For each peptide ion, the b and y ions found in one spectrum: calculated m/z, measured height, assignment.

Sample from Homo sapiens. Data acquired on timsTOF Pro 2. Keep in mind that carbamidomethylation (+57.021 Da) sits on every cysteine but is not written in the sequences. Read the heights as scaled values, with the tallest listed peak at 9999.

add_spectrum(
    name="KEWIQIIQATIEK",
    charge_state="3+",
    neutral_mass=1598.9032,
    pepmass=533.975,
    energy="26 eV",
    mz=np.array([689.383,802.467,389.239,798.451,399.729,522.308,1211.678,490.287,276.155,685.367,911.535,561.324,557.308,915.551,1043.609,258.145]),
    intensity=np.array([9999,7387,5810,5810,5449,5043,5043,4594,3784,3737,3737,3693,3603,3513,1261,856]),
    assignment=["y6","y7","y3","b6","b6 2+","y9 2+","b10","y4","y2","b5","b7","y5","b4","y8","y9","b2"]
)

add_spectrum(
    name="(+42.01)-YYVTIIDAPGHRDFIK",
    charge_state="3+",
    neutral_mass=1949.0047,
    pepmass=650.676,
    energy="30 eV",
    mz=np.array([791.441,520.785,741.907,634.841,578.299,369.145,691.383,872.973,969.526,468.213,1155.591,1040.564,682.345,815.452,407.265,569.261]),
    intensity=np.array([9999,7426,5712,5185,4980,4611,4204,3960,3674,3305,3305,3061,2978,2448,2204,2204]),
    assignment=["y14 2+","y9 2+","y13 2+","y11 2+","y10 2+","b2","y12 2+","y15 2+","y8","b3","y10","y9","b5","y6","y3","b4"]
)

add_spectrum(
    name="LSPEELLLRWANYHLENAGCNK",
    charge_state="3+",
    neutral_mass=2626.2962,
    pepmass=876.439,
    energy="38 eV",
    mz=np.array([660.294,1241.103,1042.474,918.494,923.444,695.812,866.902,1165.571,792.331,983.015,669.345,478.208,979.986,1214.097,1036.528,1585.837,1257.613,782.429,905.415]),
    intensity=np.array([9999,9413,8896,8529,7939,6987,6762,6689,6396,6103,6030,5219,5219,5146,4558,3969,3750,3161,2427]),
    assignment=["y11 2+","b21 2+","y9","b15 2+","y15 2+","y12 2+","y14 2+","y19 2+","y7","b16 2+","b6","y4","y16 2+","y20 2+","y17 2+","b13","y21 2+","b7","y8"]
)

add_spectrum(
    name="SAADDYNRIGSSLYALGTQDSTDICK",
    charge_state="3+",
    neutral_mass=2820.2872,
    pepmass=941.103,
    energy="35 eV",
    mz=np.array([792.882,619.276,1124.489,1332.116,792.868,928.445,636.302,307.143,964.967,849.410,654.809,230.114,736.340,877.921,1093.503,966.420,675.818,534.237,562.748,1237.544,535.254,1201.541,575.760,908.425,757.350,723.334,879.914,1181.571,1258.083,1338.098,1067.467,893.375,1006.459,1150.512,1237.573,619.290,1584.729,737.274,1049.987,1471.673,992.474,1350.628,1239.084,1063.480,1308.610,420.228,838.361,1296.598,1144.027]),
    intensity=np.array([9999,8583,8114,8114,7592,7436,7382,7275,7070,6860,6806,6752,6542,6230,6020,5966,5707,5497,5497,5024,4973,4816,4763,4660,4606,4502,4502,4502,4502,4240,4135,4030,3874,3874,3874,3403,3403,2983,2878,2722,2617,2617,2512,2461,2461,1727,1571,1204,471]),
    assignment=["y14 2+","b12 2+","y10","y24 2+","b15 2+","b18 2+","y5","y2","y18 2+","b16 2+","y12 2+","b3","y13 2+","b17 2+","b21 2+","y8","b13 2+","y9 2+","y10 2+","b12","y4","b23 2+","b11 2+","y17 2+","b14 2+","y6","y16 2+","y21 2+","b24 2+","b25 2+","y9","b8","b9","b11","y11","y11 2+","b15","b7","b20 2+","y13","b19 2+","b13","y22 2+","b10","y12","y3","y7","y23 2+","b22 2+"]
)

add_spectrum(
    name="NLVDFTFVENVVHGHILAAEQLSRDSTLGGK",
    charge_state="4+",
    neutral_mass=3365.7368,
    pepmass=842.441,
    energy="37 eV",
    mz=np.array([327.203,786.396,589.298,442.230,1045.061,228.134,261.156,475.287,1094.595,829.957,581.315,757.886,1003.528,1265.672,911.468,562.320,716.873,995.527,926.997,1216.138,690.346,936.483,1039.047,773.415,1290.665,837.414,1389.730,1151.617,1267.656,1278.636,920.480,1545.823,1161.622]),
    intensity=np.array([9999,4502,3574,3552,3506,3484,3213,3100,3054,2895,2851,2624,2534,2420,2375,2307,2307,2262,2171,2171,2081,1991,1900,1877,1583,1561,1538,1448,1312,1222,1131,1041,905]),
    assignment=["b3","b14 2+","b5","b4","y20 2+","b2","y3","y5","y21 2+","y16 2+","y11 2+","b13 2+","b18 2+","y24 2+","b16 2+","y6","y14 2+","y19 2+","y18 2+","y23 2+","b6","b8","b19 2+","y15 2+","y12","b7","y26 2+","y22 2+","b23 2+","b11","y9","y15","y11"]
)

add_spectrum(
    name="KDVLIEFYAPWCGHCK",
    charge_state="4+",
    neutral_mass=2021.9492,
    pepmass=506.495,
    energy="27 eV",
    mz=np.array([663.281,508.215,1015.424,944.387,847.334,784.345,501.224,698.408,343.198,456.282,727.803,661.254,569.366,472.697]),
    intensity=np.array([9999,9345,8197,7211,6801,6723,6391,6391,6147,5903,4753,4589,4016,1968]),
    assignment=["y10 2+","y8 2+","y8","y7","y6","y12 2+","y4","b6","b3","b4","y11 2+","y5","b5","y7 2+"]
)

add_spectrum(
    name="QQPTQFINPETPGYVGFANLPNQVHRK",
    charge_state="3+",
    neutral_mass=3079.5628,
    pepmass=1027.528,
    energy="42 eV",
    mz=np.array([257.124,662.368,1249.651,1119.574,730.352,740.413,440.273,1412.730,1062.553,878.495,957.479,1284.622]),
    intensity=np.array([9999,9921,9838,8158,7519,7519,7358,5917,5761,5439,3200,2881]),
    assignment=["b2","y11 2+","y22 2+","y20 2+","b6","y13 2+","y3","y25 2+","y19 2+","y7","b8","b11"]
)

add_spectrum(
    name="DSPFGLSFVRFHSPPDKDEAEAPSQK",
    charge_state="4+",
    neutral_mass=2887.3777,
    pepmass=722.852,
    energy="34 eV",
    mz=np.array([706.339,365.690,730.373,530.293,1115.532,891.918,974.443,1180.053,459.256,504.209,617.293,659.336,836.418,1253.631,749.855,1136.553]),
    intensity=np.array([9999,7289,7240,6196,5624,5156,5102,4843,4738,3801,3542,3437,3281,2656,1666,521]),
    assignment=["y13 2+","y7 2+","y7","y5","b20 2+","y16 2+","y9","b21 2+","y4","b5","b6","y6","b15 2+","b11","y14 2+","y20 2+"]
)

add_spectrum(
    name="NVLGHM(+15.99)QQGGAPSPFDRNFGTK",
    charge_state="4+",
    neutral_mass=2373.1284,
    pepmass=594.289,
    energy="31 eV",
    mz=np.array([361.701,584.791,541.275,984.490,398.692,927.434,826.878,521.283,633.317,462.721,697.347,725.857,1038.479,555.261,789.887,492.749,853.916,248.160,722.394,1081.542,419.214,1109.516,981.457,1168.575,668.836,837.421,1265.627]),
    intensity=np.array([9999,9613,8568,7690,7636,7529,7089,6923,6869,6484,6210,5659,5659,5605,5605,5273,5000,4724,4504,4065,3955,3625,3132,2527,2362,2307,1758]),
    assignment=["y6 2+","y10 2+","y9 2+","y8","b7 2+","y17 2+","b16 2+","b5","y11 2+","b8 2+","y13 2+","y14 2+","b10","b11 2+","y15 2+","y8 2+","y16 2+","y2","y6","y9","y7 2+","b11","b9","y10","y12 2+","y7","y11"]
)

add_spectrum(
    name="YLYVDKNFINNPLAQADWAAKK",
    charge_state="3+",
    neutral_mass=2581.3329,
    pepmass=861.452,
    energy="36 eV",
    mz=np.array([741.375,277.155,833.435,599.833,635.827,1153.600,692.848,713.875,1043.520,965.021,718.388,770.418,897.465,1119.055,1198.658,603.361,917.484,1156.604,1101.605,1218.621,1072.068,440.218,782.408,896.451,654.313,539.286,789.425,1426.744,988.521,1384.690,1154.573,1270.647,990.497]),
    intensity=np.array([9999,9677,9608,9350,8310,8183,8114,6620,6620,5908,5454,5454,5258,5195,5131,5000,4934,4870,4675,4545,4480,4155,4025,3830,3701,3635,3506,3310,2922,2727,2661,1623,649]),
    assignment=["b12 2+","b2","b14 2+","y11 2+","b10 2+","y20 2+","b11 2+","y13 2+","b8","y17 2+","y6","y14 2+","b15 2+","b19 2+","y11","y5","y8","b9","y10","b21 2+","y19 2+","b3","b6","b7","b5","b4","y7","y13","y9","b11","b20 2+","b10","b17 2+"]
)

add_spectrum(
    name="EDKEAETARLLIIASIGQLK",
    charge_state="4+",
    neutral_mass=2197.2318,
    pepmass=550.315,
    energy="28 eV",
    mz=np.array([445.277,685.370,628.828,645.393,260.197,558.361,741.912,716.430,777.430,515.744,572.286,820.946,829.514,573.251,1256.648,1143.564,502.214]),
    intensity=np.array([9999,8993,8481,4877,3872,3088,3015,2597,2108,2035,1691,1666,1642,1446,1152,637,515]),
    assignment=["y4","b12 2+","b11 2+","y6","y2","y5","b13 2+","y7","b14 2+","b9 2+","b10 2+","b15 2+","y8","b5","b11","b10","b4"]
)

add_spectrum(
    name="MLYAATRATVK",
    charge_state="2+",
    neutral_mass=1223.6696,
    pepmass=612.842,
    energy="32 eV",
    mz=np.array([817.489,980.552,408.195,807.418,245.132,746.452,1078.571,550.269,574.367,878.455,675.415,418.266,479.232,1093.636,979.503]),
    intensity=np.array([9999,7797,6845,6010,5712,5297,5239,5117,5000,5000,4941,4167,3452,3034,2739]),
    assignment=["y8","y9","b3","b7","b2","y7","b10","b5","y5","b8","y6","y4","b4","y10","b9"]
)